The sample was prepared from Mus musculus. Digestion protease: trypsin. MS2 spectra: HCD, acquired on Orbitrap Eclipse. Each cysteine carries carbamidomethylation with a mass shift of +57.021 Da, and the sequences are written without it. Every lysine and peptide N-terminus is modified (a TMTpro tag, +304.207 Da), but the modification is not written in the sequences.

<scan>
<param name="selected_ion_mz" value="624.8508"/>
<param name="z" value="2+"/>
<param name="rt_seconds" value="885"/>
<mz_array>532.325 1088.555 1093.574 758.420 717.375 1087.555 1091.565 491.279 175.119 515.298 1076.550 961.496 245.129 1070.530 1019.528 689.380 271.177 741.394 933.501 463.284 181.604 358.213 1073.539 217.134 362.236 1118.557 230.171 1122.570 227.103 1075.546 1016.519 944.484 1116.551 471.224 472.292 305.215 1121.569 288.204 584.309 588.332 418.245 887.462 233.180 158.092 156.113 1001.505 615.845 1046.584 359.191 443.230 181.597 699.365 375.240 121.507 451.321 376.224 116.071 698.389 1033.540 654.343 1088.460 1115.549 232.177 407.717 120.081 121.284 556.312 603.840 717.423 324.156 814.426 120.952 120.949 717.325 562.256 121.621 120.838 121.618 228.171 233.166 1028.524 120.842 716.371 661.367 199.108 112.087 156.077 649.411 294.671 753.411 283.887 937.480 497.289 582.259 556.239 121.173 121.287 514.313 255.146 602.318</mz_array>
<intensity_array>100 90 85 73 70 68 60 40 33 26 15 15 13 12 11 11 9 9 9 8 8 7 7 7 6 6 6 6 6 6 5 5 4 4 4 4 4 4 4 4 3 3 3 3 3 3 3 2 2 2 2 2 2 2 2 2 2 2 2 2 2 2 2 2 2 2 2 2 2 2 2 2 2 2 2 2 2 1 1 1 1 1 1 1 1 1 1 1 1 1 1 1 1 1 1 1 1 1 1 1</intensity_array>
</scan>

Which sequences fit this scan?
GEPEPFLR, probability 0.99

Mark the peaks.
| m/z | ion |
|---|---|
| 532.33 | y4 |
| 758.42 | y6 |
| 717.38 | b4 |
| 491.28 | b2 |
| 175.12 | y1 |
| 515.30 | y4-NH3 |
| 961.50 | b6 |
| 245.13 | PF internal |
| 689.38 | a4 |
| 271.18 | y2-NH3 |
| 741.39 | y6-NH3 |
| 933.50 | a6 |
| 463.28 | a2 |
| 358.21 | PFL internal |
| 217.13 | PF-CO internal |
| 362.24 | b1 |
| 227.10 | EP internal |
| 471.22 | PEPF internal |
| 305.22 | tag ion |
| 288.20 | y2 |
| 584.31 | PEPFL internal |
| 588.33 | b3 |
| 418.25 | y3-NH3 |
| 887.46 | y7 |
| 158.09 | y1-NH3 |
| 615.85 | p-H2O++ |
| 699.37 | b4-H2O |
| 120.08 | imm. F |
| 324.16 | PEP internal |
| 814.43 | b5 |
| 661.37 | y5 |
| 199.11 | EP-CO internal |
| 112.09 | imm. R-NH3 |
| 514.31 | y4-H2O |